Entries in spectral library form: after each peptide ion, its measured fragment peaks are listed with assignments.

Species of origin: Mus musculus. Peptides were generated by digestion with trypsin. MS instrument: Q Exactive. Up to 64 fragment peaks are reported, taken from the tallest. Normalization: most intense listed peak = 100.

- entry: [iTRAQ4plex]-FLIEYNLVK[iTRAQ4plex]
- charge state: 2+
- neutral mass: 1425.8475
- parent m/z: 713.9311
110.071=8.17
120.081=15.69 (Imm-F)
136.076=17.88 (Imm-Y)
145.109=55.32 (tag ion)
159.092=4.36
175.119=16.19
183.149=3.56
199.180=3.86 (internal-LI-CO)
200.139=4.58 (internal-NL-CO)
204.146=7.06
227.175=4.76 (internal-LI)
228.134=7.54 (internal-NL)
228.182=6.23
232.141=15.32
233.164=3.48
243.133=5.96 (internal-IE)
258.193=4.79
261.159=6.02
264.183=17.54 (a1)
278.113=11.31 (internal-YN)
283.140=6.01
291.179=4.04
291.215=100.00 (y1)
292.177=54.56 (b1)
293.113=3.52 (internal-EY)
311.135=4.44
319.173=10.96
335.149=4.10
356.218=3.47 (internal-LIE)
377.267=6.76 (a2)
389.146=10.02 (internal-EYN-H2O)
390.283=52.73 (y2)
391.197=7.75 (internal-YNL)
400.268=4.33
405.261=50.45 (b2)
407.156=13.63 (internal-EYN)
488.258=11.76
490.351=12.58 (a3)
503.368=25.81 (y3)
518.346=27.45 (b3)
520.240=10.41 (internal-IEYN)
555.168=18.38
559.333=4.40
565.152=5.93
583.164=12.88
587.327=9.97
600.385=6.20 (y4-NH3)
601.174=10.14
617.411=19.85 (y4)
619.396=3.96 (a4)
633.327=4.60
647.389=35.92 (b4)
696.249=3.76
698.404=3.94
780.474=31.17 (y5)
810.453=11.67 (b5)
891.504=7.23 (y6-H2O)
909.517=27.66 (y6)
924.495=17.16 (b6)
1022.600=16.41 (y7)
1037.576=5.45 (b7)
1135.683=12.55 (y8)
1170.576=3.72
1282.760=16.83
//
Certainty: very high, 99%

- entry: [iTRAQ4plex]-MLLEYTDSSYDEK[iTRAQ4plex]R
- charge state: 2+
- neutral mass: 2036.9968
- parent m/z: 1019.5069
110.071=11.20
126.055=7.59
127.038=6.36
136.075=5.59 (Imm-Y)
138.055=27.53
144.066=7.15
145.109=100.00 (tag ion)
163.119=6.89
168.065=5.35
175.119=28.29 (y1)
175.250=5.56
175.633=5.13
191.299=5.30
194.502=4.81
204.087=8.09
212.041=4.91
228.183=16.38
243.134=5.35 (internal-LE)
248.155=33.47 (a1)
272.171=7.56
274.151=15.99
276.149=79.94 (b1)
291.215=28.96
342.765=5.31
361.239=13.90 (a2)
387.235=17.15
387.283=7.51
389.233=64.86 (b2)
392.262=10.91
402.244=11.23 (internal-EK[iTRAQ4plex])
430.289=10.83 (y2-NH3)
447.316=32.24 (y2)
463.301=8.24
474.322=12.78 (a3)
498.319=6.19
502.317=28.44 (b3)
518.274=8.75
559.333=8.16 (y3-NH3)
576.357=52.64 (y3)
603.365=9.78 (a4)
617.350=5.96
631.359=25.43 (b4)
673.923=6.81
692.393=6.16
794.421=6.34 (b5)
796.434=5.91
956.599=32.32
968.482=6.82
1010.501=9.19 (b7)
1011.499=11.73 (y7-NH3)
1012.484=6.87
1028.515=35.49 (y7)
1029.514=39.45 (y7 M+1)
1043.934=6.03
1095.587=6.49
1117.323=6.04
1143.546=10.28 (y8)
1227.303=6.14
1244.578=8.72 (y9)
1245.585=11.47 (y9 M+1)
1407.638=6.59 (y10)
1408.656=13.21
1537.689=13.41
1842.270=6.72
//
Certainty: very high, 99%

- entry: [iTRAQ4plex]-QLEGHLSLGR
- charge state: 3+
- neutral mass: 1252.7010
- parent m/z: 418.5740
102.055=10.81 (Imm-E)
110.071=100.00 (Imm-H)
112.087=5.10 (Imm-R-NH3)
120.081=12.41
136.076=9.83
145.108=29.86 (tag ion)
158.092=17.00 (y1-NH3)
161.104=9.77
163.118=5.08
167.093=12.16 (internal-GH-CO)
172.108=6.42
173.129=15.06 (internal-LS-CO)
175.119=37.06 (y1)
195.088=6.21 (internal-GH)
197.129=5.80
201.123=8.96 (internal-LS)
215.114=20.62 (y2-NH3)
223.156=3.88
228.182=6.70
232.140=13.57 (y2)
245.174=6.07 (a1)
258.193=7.50
273.168=32.62 (b1)
275.192=6.34
291.215=54.83
301.199=8.28
319.173=7.90
328.198=7.20 (y3-NH3)
341.193=34.47
345.224=14.69 (y3)
348.237=3.48
355.191=6.97 (b5²⁺)
358.256=3.76 (a2)
362.252=27.15
386.252=13.81 (b2)
401.265=27.29
402.247=66.31
404.263=6.45
404.299=5.55
405.259=3.57
414.247=4.56 (y4-H2O)
415.229=5.09 (y4-NH3)
420.256=3.67
432.256=81.30 (y4)
457.264=3.92
475.336=7.10
487.300=4.69 (a3)
501.280=8.84
515.295=18.52 (b3)
527.332=5.43 (y5-H2O)
545.341=46.48 (y5)
553.383=3.77
555.287=4.63 (b4-NH3)
572.316=38.60 (b4)
630.321=3.78
648.332=5.86
681.380=8.18 (a5)
682.393=3.80 (y6)
691.373=3.70
693.359=5.21
709.375=3.86 (b5)
739.421=4.89 (y7)
777.376=3.89
868.463=4.44 (y8)
//
Certainty: very high, 99%